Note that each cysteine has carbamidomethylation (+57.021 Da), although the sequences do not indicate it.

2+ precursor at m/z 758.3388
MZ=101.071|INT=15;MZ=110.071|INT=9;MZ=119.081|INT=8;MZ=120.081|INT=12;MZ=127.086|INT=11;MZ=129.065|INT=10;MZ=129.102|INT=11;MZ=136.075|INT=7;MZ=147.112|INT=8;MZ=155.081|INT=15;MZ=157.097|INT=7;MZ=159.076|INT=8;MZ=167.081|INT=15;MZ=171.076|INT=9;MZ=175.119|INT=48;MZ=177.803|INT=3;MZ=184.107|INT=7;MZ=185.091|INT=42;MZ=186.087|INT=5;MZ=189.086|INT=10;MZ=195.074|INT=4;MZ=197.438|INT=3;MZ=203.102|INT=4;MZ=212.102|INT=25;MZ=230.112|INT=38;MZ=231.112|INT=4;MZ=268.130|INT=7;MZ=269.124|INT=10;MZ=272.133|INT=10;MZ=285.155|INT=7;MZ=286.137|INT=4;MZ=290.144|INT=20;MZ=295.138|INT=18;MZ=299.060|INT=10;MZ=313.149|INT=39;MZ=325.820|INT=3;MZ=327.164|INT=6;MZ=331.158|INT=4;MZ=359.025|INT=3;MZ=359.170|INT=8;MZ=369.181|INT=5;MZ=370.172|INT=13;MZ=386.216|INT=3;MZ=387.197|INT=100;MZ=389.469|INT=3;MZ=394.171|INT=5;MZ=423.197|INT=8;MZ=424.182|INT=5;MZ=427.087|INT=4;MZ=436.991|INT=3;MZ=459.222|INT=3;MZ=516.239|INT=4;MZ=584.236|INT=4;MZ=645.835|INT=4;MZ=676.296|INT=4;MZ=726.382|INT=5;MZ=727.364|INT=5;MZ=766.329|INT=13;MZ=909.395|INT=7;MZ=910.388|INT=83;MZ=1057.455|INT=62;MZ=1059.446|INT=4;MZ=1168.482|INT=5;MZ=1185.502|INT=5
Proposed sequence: GATTQFGSSYEPN[+0.9840]R
Posterior probability: 98%
Modifications: deamidation on N13
Elemental formula: C64H94N18O25
Matched intensity: 67%
Bonds covered: 10 of 13
Residues the ladder does not order: G1-A2, G7-S8, S9-Y10
Fragment matches:
ion	m/z
y_1	175.119
y_2	290.144
y_3	387.197
y_4	516.239
y_6	766.329
y_8	910.388
y_9	1057.455
y_10	1185.502
b_2	129.065
b_3	230.112
b_4	331.158
b_5	459.222
y_2-H2O	272.133
y_3-NH3	370.172
y_10-NH3	1168.482
b_3-H2O	212.102
b_4-H2O	313.149
a_2	101.071
int. TT-H2O	185.091
int. TT	203.102
imm. F	120.081
imm. Y	136.075

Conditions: Peptides were generated by digestion with trypsin. Spectra were acquired on Q Exactive. Processing: isotope clusters collapsed and converted to charge 1; other peaks left as measured.